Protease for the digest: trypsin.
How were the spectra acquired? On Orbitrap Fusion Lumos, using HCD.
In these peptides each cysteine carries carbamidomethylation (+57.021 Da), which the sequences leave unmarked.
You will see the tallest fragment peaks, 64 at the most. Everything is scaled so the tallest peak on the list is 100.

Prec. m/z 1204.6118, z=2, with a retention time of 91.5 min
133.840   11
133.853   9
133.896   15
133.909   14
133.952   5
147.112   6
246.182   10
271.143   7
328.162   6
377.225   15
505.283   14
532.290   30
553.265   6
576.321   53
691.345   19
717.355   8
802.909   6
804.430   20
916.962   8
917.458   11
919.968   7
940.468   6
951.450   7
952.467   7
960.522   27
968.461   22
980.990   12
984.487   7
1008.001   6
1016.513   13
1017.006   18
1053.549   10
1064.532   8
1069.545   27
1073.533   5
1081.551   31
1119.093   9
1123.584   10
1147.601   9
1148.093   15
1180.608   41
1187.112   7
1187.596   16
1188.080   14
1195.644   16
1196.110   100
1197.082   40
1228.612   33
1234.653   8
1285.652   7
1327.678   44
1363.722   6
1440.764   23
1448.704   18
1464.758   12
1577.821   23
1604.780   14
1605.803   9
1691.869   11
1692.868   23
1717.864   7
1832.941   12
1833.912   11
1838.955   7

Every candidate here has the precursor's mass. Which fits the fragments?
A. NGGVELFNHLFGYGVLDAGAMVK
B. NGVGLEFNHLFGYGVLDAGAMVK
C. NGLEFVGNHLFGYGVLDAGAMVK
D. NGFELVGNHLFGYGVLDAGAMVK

B (NGVGLEFNHLFGYGVLDAGAMVK).

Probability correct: 0.99
What each peak is:
mz,ion
1196.110,p-NH3^2
576.321,y6
1327.678,y13
1180.608,y12
1228.612,b11
1081.551,b10
1069.545,y20^2
960.522,y10
1440.764,y14
1577.821,y15
968.461,b9
804.430,y8
691.345,y7
1017.006,b20^2 M+1
1448.704,b13
377.225,y3
1148.093,y22^2 M+1
505.283,y5
1604.780,b15
1016.513,b20^2
980.990,b19^2
1691.869,y16
917.458,b17^2 M+1
246.182,y2
1053.549,a10
1123.584,y11
1147.601,y22^2
1119.093,y21^2
1064.532,b10-NH3
916.962,b17^2
717.355,b7
1838.955,y17
1717.864,b16
1285.652,b12
271.143,b3
984.487,y18^2
951.450,b9-NH3
919.968,y17^2
952.467,b18^2
1008.001,b20-NH3^2
940.468,a9
802.909,b15^2
553.265,b6-NH3
147.112,y1
328.162,b4